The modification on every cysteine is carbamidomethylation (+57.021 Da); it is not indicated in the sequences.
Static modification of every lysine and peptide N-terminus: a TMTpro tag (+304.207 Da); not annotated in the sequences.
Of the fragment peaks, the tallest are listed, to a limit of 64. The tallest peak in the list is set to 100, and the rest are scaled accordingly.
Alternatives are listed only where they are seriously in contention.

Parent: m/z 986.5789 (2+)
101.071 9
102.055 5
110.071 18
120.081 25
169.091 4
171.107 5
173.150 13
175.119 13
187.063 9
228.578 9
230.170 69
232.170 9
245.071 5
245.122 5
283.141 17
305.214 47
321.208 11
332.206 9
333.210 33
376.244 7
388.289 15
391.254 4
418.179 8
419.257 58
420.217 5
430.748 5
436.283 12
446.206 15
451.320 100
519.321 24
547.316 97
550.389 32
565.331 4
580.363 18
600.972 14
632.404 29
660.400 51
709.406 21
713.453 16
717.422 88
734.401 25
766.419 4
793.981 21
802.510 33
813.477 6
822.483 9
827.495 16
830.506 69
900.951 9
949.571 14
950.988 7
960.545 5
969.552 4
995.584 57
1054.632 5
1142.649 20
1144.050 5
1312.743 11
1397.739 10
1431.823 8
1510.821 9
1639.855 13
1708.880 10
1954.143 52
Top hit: NQIGIFPANYVK
Assignment confidence: 99%
Mods: only the fixed ones
Molecular formula: C80[13C]14H148N18[15N]4O23
Calculated mass: 1971.1439 Da
Intensity explained: 60%
Taxon: Homo sapiens
Precursor neutral mass: 1971.143 Da
Residues whose order the peaks leave open: P7-A8
Marked peaks:
- 101.071: imm. Q
- 120.081: imm. F
- 283.141: int. PAN
- 305.214: tag ion
- 419.257: b1
- 446.206: int. PANY
- 451.320: y1
- 519.321: a2
- 547.316: b2
- 550.389: y2
- 632.404: a3
- 660.400: b3
- 713.453: y3
- 717.422: b4
- 802.510: a5
- 813.477: b5-NH3
- 827.495: y4
- 830.506: b5
- 960.545: b6-NH3
- 995.584: y6
- 1142.649: y7

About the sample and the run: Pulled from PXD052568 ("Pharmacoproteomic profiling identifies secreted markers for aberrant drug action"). Sample: Homo sapiens. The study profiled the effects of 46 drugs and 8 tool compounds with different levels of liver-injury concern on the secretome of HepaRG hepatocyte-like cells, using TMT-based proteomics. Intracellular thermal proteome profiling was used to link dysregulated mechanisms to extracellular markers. Conditions of this sample: strain: HepaRG. Peptides were generated by digestion with trypsin.